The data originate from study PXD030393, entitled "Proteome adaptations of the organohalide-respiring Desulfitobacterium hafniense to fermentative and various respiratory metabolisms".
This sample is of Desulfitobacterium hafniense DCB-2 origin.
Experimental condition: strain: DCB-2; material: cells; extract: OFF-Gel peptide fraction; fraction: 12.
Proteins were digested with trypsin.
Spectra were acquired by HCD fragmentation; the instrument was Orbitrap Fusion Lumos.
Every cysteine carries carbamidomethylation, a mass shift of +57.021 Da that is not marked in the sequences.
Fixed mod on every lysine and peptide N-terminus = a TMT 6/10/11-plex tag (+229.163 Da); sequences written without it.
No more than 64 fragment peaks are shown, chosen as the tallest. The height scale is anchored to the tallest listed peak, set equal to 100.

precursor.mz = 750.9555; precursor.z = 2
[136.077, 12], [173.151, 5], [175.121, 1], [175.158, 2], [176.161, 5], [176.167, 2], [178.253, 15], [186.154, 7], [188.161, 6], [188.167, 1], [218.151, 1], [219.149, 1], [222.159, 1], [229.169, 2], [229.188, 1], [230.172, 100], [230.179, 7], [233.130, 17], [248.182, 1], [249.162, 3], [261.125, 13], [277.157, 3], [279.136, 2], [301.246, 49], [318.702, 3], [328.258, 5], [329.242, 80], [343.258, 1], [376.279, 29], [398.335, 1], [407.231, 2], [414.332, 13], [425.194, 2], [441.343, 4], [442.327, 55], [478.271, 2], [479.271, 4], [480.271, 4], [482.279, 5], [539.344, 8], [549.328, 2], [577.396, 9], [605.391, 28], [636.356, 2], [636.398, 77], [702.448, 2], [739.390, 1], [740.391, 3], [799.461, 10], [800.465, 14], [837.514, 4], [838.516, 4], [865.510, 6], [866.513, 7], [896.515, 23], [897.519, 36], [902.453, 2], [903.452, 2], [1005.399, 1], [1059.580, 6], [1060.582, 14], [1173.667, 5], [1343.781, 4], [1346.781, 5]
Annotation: 376.279 (y1 +K), 539.344 (y2 +Y), 636.398 (y3 +P), 799.461 (y4 +Y), 896.515 (y5 +P), 1059.580 (y6 +Y), 329.242 (b1 +V), 442.327 (b2 +I), 605.391 (b3 +Y), 702.448 (b4 +P), 865.510 (b5 +Y), 301.246 (a1), 414.332 (a2), 577.396 (a3), 837.514 (a5), 233.130 (internal YP-CO), 249.162 (internal IY-CO), 261.125 (internal YP), 277.157 (internal IY), 136.077 (Imm-Y), 230.172 (tag ion), 838.516 (a5 M+1)
Candidates, best first:
  VIYPYPYK - 99%
PTMs: only the fixed ones; Formula: C70[13C]8H115N11[15N]2O16; Precursor error: +11.4 ppm; Explained intensity: 74%; Bonds covered: 7 of 7; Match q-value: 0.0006; Species: Desulfitobacterium hafniense; Observed mass: 1499.896 Da; Residues whose order the peaks leave open: none